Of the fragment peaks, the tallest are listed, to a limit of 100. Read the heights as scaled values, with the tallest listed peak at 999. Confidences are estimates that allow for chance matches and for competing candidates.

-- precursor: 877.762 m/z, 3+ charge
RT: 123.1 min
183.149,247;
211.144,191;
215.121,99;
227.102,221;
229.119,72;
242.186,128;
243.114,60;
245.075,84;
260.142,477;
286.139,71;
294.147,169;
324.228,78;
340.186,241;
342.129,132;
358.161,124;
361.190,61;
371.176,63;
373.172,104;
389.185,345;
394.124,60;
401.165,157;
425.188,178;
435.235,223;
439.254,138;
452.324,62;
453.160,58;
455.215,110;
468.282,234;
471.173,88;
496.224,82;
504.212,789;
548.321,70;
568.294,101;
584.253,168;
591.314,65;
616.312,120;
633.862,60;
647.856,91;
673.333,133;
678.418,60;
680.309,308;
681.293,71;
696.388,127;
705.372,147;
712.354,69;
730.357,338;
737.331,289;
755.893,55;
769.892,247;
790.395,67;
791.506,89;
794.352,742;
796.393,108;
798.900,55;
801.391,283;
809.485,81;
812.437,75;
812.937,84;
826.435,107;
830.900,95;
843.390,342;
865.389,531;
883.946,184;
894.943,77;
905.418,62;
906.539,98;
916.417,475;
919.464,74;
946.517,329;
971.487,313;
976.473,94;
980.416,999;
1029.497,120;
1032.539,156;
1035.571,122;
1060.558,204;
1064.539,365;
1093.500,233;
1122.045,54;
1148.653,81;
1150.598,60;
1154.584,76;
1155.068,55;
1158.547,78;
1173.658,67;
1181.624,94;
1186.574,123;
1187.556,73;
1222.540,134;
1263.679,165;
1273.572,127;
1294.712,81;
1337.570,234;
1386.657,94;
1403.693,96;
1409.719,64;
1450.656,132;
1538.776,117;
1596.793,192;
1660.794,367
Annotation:
294.147 y2 +M[Oxidation]K
425.188 y3 +M
496.224 y4 +A
680.309 y6 +PS
737.331 y7 +G
794.352 y8 +G
865.389 y9 +A
980.416 y10 +D
1093.500 y11 +I
1222.540 y12 +E
1337.570 y13 +D
1450.656 y14 +L
1660.794 y16 +PI
830.900 y16^2
894.943 y17^2 +K
1064.539 y20^2 +PEL
1122.045 y21^2 +D
1186.574 y22^2 +E
260.142 b2 +MK
389.185 b3 +E
504.212 b4 +D
843.390 b7 +PEL
971.487 b8 +K
1181.624 b10 +PI
591.314 b10^2
1294.712 b11 +L
647.856 b11^2
1409.719 b12 +D
705.372 b12^2
1538.776 b13 +E
769.892 b13^2
826.435 b14^2 +I
883.946 b15^2 +D
919.464 b16^2 +A
616.312 y6-CH4SO
673.333 y7-CH4SO
730.357 y8-CH4SO
801.391 y9-CH4SO
916.417 y10-CH4SO
1029.497 y11-CH4SO
1158.547 y12-CH4SO
1273.572 y13-CH4SO
1386.657 y14-CH4SO
1596.793 y16-CH4SO
798.900 y16-CH4SO^2
1032.539 y20-CH4SO^2
243.114 b2-NH3
371.176 b3-H2O
361.190 a3
183.149 int PI-CO
211.144 int PI
227.102 int PE
229.119 int LD
242.186 int LK
245.075 int ED
324.228 int PIL
340.186 int PEL
342.129 int EDP
358.161 int LDE
373.172 int KED
439.254 int PILD
452.324 int LKPI
455.215 int DPEL
468.282 int PELK
471.173 int EDPE
568.294 int PILDE
678.418 int PELKPI
Possible identities:
1. MKEDPELKPILDEIDAGGPSAMM[Oxidation]K (prob. 95%)
Intensity explained: 80%; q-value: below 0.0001; Precursor neutral mass: 2630.264 Da; Residues the ladder does not order: M1-K2, P5-L7, P9-I10, P19-S20, M23-K24

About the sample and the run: This sample is of Arabidopsis thaliana origin. Conditions of this sample: material: seedlings; time: 8 days growth, 6 h biotin labelling; medium: liquid medium; extract: streptavidin-purified biotinylated proteins, on-bead trypsin digest. The enzyme used for digestion was trypsin. Instrument for these spectra: Q Exactive Plus.